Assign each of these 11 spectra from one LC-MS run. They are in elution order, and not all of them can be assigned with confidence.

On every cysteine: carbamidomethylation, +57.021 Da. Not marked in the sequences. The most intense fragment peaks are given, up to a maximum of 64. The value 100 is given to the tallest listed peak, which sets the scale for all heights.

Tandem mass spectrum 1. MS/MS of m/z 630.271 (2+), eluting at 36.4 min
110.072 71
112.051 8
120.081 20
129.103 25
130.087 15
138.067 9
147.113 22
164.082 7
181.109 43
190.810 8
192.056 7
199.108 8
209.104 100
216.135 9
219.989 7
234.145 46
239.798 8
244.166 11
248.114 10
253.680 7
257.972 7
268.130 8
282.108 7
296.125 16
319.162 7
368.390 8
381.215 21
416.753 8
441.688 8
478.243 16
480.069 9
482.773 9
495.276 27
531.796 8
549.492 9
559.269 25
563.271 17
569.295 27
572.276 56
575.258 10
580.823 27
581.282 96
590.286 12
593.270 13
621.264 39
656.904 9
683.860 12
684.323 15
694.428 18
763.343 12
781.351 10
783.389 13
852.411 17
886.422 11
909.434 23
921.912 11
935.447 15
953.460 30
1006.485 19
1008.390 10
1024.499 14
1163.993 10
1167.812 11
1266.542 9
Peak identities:
imm(H): 110.072
imm(F): 120.081
y1-H2O: 129.103
y1-NH3: 130.087
y1: 147.113
a2: 181.109
b2: 209.104
y2-H2O: 216.135
y2: 234.145
y3: 381.215
b5-H3PO4: 478.243
y5: 569.295
p-H3PO4²⁺: 581.282
b6-H3PO4: 593.270
p-H2O²⁺: 621.264
y6: 684.323
b8-H3PO4: 781.351
y7: 783.389
y8-H3PO4: 852.411
y9-H3PO4: 953.460
b9-H2O: 1008.390
y10-H3PO4: 1024.499
Ranked matches:
1. HATS[Phospho]VDTSFSK [highly likely]
2. HAT[Phospho]SVDTSFSK [less likely]
The fragments leave the site open.

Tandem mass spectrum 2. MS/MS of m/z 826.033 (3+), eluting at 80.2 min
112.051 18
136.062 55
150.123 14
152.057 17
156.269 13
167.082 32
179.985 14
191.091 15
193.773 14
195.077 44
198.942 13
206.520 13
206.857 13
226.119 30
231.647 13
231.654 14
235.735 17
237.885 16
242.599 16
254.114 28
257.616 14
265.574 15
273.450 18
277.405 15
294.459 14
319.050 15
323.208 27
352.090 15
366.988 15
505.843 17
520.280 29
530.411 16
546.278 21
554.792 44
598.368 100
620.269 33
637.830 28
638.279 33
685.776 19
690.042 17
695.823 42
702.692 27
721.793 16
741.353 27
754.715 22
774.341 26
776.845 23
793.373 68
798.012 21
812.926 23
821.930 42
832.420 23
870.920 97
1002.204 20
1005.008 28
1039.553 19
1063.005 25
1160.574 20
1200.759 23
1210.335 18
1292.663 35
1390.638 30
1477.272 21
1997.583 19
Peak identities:
b3-H3PO4: 254.114
b3: 352.090
y9²⁺: 520.280
y10-H3PO4²⁺: 554.792
y5: 598.368
b7-H3PO4: 638.279
y12²⁺: 695.823
y21³⁺: 741.353
p-H3PO4³⁺: 793.373
y16-H3PO4²⁺: 821.930
y16²⁺: 870.920
y9: 1039.553
y20²⁺: 1063.005
y12-H3PO4: 1292.663
y12: 1390.638
Ranked matches:
1. SS[Phospho]PPATDPGPVPSS[Phospho]PSQEPPTKR [about even]
2. S[Phospho]SPPATDPGPVPSS[Phospho]PSQEPPTKR [less likely]
The fragments leave the site open.

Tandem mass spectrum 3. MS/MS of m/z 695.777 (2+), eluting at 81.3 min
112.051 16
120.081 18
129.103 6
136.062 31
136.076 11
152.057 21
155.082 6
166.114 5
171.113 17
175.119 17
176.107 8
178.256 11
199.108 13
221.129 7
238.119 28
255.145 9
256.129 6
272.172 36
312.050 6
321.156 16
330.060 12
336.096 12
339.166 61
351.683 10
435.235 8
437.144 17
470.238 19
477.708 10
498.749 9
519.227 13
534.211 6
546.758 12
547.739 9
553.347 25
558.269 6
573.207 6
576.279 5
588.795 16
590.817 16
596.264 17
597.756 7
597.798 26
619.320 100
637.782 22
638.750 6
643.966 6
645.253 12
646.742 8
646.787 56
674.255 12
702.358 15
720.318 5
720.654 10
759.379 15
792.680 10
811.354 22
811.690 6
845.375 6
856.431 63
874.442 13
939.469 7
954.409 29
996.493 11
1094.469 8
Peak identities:
imm(Y): 136.076
internal PG: 155.082
a2: 171.113
y1: 175.119
b2: 199.108
b3-H2O: 238.119
y2-NH3: 255.145
b3: 256.129
y2: 272.172
internal PGT[Phospho]: 336.096
b4-H3PO4: 339.166
y6-H3PO4²⁺: 351.683
y3: 435.235
b4: 437.144
y8²⁺: 477.708
y9-H3PO4²⁺: 519.227
y10-H3PO4²⁺: 547.739
b6-H2O: 573.207
y11-H3PO4²⁺: 596.264
y5: 619.320
y11²⁺: 645.253
p-H3PO4²⁺: 646.787
b7-H3PO4: 674.255
y6-H3PO4: 702.358
y7-H3PO4: 759.379
y8-H3PO4: 856.431
y8: 954.409
y10-H3PO4: 1094.469
Ranked matches:
1. TPGT[Phospho]PGT[Phospho]PSYPR [almost certain]

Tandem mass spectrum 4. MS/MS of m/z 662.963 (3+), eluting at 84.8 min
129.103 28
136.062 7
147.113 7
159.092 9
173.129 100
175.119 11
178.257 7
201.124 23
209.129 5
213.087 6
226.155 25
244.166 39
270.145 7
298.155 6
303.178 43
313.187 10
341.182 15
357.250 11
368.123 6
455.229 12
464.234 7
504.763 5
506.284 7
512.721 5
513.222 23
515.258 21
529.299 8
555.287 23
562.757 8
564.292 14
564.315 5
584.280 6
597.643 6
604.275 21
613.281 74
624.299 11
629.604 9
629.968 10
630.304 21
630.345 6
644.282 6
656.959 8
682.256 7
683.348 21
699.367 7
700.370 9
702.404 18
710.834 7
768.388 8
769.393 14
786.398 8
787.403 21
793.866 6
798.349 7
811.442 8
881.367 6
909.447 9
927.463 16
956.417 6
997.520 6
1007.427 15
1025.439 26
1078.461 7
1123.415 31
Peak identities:
imm(W): 159.092
y1: 175.119
b2-NH3: 209.129
b2: 226.155
y2: 303.178
b3: 313.187
y4: 515.258
y5-H3PO4: 584.280
p-H3PO4³⁺: 630.304
p-H2O³⁺: 656.959
y5: 682.256
y6-H3PO4: 683.348
y11²⁺: 710.834
b14-H3PO4²⁺: 793.866
y7-H3PO4: 811.442
y14²⁺: 881.367
y8-H3PO4: 997.520
b9: 1078.461
Ranked matches:
1. KPSSS[Phospho]PDLWKVS[Phospho]PDQR [more likely than not]
2. KPSS[Phospho]SPDLWKVS[Phospho]PDQR [less likely]
3. KPS[Phospho]SSPDLWKVS[Phospho]PDQR [less likely]
The fragments leave the site open.

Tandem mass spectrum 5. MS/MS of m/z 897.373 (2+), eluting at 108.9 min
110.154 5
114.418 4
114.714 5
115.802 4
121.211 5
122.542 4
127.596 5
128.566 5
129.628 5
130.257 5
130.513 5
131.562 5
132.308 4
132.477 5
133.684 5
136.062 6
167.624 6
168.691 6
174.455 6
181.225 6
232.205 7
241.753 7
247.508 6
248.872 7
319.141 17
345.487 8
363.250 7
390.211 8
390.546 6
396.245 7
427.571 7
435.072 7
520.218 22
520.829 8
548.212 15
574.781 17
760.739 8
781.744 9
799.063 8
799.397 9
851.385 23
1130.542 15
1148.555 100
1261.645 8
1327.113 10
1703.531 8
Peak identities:
y3: 390.211
b5-H3PO4: 548.212
y11²⁺: 574.781
y8: 851.385
y11-H2O: 1130.542
y11: 1148.555
y12: 1261.645
Ranked matches:
1. S[Phospho]ST[Phospho]PLPTVSSSAENTR [about even]
2. SS[Phospho]T[Phospho]PLPTVSSSAENTR [less likely]
3. S[Phospho]S[Phospho]TPLPTVSSSAENTR [less likely]
The fragments leave the site open.

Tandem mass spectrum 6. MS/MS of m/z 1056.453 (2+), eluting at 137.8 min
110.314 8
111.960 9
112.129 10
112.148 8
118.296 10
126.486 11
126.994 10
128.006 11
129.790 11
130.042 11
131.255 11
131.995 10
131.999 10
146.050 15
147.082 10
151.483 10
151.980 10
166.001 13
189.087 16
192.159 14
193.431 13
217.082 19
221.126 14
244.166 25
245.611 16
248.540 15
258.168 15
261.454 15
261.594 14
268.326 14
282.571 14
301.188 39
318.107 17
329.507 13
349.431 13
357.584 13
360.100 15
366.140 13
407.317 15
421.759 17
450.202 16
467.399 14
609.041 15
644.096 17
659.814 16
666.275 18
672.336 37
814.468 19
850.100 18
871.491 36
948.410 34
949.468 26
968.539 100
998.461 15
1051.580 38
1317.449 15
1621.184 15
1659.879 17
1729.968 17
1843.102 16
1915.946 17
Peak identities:
a2: 189.087
b2: 217.082
y2: 244.166
y3: 301.188
y13²⁺: 672.336
y8: 814.468
y9: 871.491
y19²⁺: 948.410
y10: 968.539
y11-H3PO4: 1051.580
Ranked matches:
1. SEVDGGS[Phospho]GPPT[Phospho]PGPTTTLGPK [more likely than not]
2. S[Phospho]EVDGGSGPPT[Phospho]PGPTTTLGPK [less likely]
The fragments leave the site open.

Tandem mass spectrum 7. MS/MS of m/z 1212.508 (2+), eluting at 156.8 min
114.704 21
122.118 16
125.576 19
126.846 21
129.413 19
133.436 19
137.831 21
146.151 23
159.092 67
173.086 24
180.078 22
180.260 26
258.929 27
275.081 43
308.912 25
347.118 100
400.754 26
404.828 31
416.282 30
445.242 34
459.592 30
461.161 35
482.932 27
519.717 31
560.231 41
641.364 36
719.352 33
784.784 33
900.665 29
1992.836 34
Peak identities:
imm(W): 159.092
b2: 347.118
y4-H3PO4: 445.242
b3: 461.161
b4: 560.231
Ranked matches:
1. WCNVQSTQEEFEELTTS[Phospho]QK [about even]
2. WCNVQSTQEEFEELTT[Phospho]SQK [less likely]
The fragments leave the site open.

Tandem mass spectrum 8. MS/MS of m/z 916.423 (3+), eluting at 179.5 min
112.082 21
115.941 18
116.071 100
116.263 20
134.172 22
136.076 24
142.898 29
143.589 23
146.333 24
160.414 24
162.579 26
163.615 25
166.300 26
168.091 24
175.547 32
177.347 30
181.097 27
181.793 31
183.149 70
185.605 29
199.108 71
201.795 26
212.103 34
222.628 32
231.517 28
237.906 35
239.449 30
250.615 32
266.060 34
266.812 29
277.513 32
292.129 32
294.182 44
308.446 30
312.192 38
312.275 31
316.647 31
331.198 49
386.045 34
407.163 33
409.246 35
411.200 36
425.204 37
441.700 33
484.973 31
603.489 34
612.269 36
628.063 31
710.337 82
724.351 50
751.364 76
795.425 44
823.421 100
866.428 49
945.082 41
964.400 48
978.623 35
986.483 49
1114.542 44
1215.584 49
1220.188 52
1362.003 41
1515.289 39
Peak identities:
y1: 116.071
imm(Y): 136.076
a2: 183.149
y2-H3PO4: 199.108
y3-H3PO4: 312.192
b4: 409.246
internal PGAGQ: 411.200
internal PPTE: 425.204
b7: 724.351
a8: 795.425
b8: 823.421
y9-H3PO4: 866.428
y9: 964.400
b9: 986.483
b10: 1114.542
b11: 1215.584
Ranked matches:
1. LPPTEGEVYQTPGAGQGTPESSGPLT[Phospho]P [more likely than not]

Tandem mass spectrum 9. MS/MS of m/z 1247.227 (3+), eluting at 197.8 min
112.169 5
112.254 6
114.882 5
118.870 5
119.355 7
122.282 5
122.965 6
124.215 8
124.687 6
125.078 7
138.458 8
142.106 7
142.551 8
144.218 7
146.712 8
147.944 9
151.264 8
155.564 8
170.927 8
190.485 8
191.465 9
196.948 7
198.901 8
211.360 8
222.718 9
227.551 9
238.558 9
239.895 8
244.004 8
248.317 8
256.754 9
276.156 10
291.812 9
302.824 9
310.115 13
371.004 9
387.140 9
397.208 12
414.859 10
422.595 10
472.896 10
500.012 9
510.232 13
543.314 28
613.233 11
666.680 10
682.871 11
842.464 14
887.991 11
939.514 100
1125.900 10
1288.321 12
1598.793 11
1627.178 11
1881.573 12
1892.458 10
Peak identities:
y2: 276.156
b3: 310.115
internal PPTT: 397.208
b5: 510.232
y5: 543.314
y8: 842.464
y9: 939.514
Ranked matches:
1. GHDLSPLAS[Phospho]DILTNTSGSM[Oxidation]DEGDDYLPPTTPAVEK [less likely]
2. GHDLSPLASDILTNTSGSM[Oxidation]DEGDDY[Phospho]LPPTTPAVEK [less likely]
3. GHDLSPLASDILTNTS[Phospho]GSM[Oxidation]DEGDDYLPPTTPAVEK [less likely]
4. GHDLSPLASDILTNTSGS[Phospho]M[Oxidation]DEGDDYLPPTTPAVEK [less likely]
The fragments leave the site open.

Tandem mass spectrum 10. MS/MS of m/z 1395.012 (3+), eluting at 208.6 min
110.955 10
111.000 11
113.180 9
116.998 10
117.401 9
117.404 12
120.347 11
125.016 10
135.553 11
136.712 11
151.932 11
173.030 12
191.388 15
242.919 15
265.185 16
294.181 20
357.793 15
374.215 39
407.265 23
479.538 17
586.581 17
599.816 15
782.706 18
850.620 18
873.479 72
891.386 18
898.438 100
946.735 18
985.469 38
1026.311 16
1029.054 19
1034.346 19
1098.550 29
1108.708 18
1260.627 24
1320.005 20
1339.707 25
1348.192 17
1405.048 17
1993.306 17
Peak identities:
internal PPV: 294.181
y4: 374.215
internal PPVL: 407.265
y17²⁺: 873.479
y9: 898.438
y10: 985.469
y11: 1098.550
y13: 1339.707
Ranked matches:
1. EASS[Phospho]PPTHIQLQEEMEPVEGPAPPVLIQLSPPNTDAGAR [about even]
2. EAS[Phospho]SPPTHIQLQEEMEPVEGPAPPVLIQLSPPNTDAGAR [less likely]
The fragments leave the site open.

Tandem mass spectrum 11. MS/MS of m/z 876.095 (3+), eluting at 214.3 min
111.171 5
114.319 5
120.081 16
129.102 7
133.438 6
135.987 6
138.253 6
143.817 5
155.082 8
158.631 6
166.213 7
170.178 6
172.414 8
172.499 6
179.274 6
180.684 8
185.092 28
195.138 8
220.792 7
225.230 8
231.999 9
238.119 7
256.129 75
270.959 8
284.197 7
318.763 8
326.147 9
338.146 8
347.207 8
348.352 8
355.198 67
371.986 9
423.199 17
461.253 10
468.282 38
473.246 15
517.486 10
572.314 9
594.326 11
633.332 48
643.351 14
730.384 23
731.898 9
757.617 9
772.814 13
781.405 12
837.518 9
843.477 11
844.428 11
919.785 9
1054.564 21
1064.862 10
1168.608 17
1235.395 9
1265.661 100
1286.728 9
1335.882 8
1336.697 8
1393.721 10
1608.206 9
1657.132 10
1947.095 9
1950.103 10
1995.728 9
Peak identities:
internal PG: 155.082
b2: 185.092
b3-H2O: 238.119
b3: 256.129
internal AVL: 284.197
b4: 355.198
internal PGGPGG: 423.199
b5: 468.282
y5: 473.246
y6: 572.314
b7-H2O: 594.326
y15²⁺: 633.332
y7: 643.351
y8: 730.384
y19²⁺: 781.405
y9: 843.477
y21-H3PO4²⁺: 844.428
y12: 1054.564
y14: 1168.608
y15: 1265.661
y16: 1336.697
y17: 1393.721
Ranked matches:
1. [Acetyl]-AAAVLSGASAGS[Phospho]PAGAPGGPGGLSAVGSGPR [highly likely]

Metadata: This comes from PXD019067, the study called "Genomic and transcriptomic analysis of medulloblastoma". Sample species: Mus musculus. The sample: material: cerebellar neural progenitor cells (primary culture); extract: phosphopeptides. Peptides were produced with trypsin as the protease. Instrument used: LTQ Orbitrap Elite.